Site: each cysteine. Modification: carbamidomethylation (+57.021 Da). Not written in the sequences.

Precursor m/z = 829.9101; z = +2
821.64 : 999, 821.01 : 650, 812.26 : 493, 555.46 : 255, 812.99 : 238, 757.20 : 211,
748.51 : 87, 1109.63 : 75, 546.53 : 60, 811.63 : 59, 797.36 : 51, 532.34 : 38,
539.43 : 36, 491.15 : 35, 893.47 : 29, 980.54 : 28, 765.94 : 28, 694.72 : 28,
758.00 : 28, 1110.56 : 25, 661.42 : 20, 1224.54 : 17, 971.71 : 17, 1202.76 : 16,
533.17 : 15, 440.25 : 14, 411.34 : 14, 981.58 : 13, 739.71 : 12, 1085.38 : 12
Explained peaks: y3+ +HRK = 440.25, y4+ +V = 539.43, y8+ = 893.47, y9+ +S = 980.54, y10+ +E = 1109.63, y10++ = 555.46, y13++ +E(me)YD = 765.94, b4-H2O+ = 532.34, b13++ or y13-H2O++ = 757.20, parent-H2O++ = 821.01, y9+ M+1 = 981.58, y10+ M+1 = 1110.56
First choice: QE(me)YDESGPSIVHRK
Conf.: fairly confident, 85%
Alternatives: other, doubtful, 15%
PTMs: methylation on E2
Theoretical neutral mass: 1657.8060 Da
Precursor error: -0.2 ppm
Share of listed intensity explained: 39%
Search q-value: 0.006
Residues whose order the peaks leave open: E2-D4, G7-I10, H12-K14

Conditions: The sample was obtained from Homo sapiens. The sample: strain: MCF-7; material: cells; extract: immunoprecipitate, in-gel trypsin digest. Enzyme: trypsin. Low-resolution MS/MS; allow 0.5 m/z on fragment masses.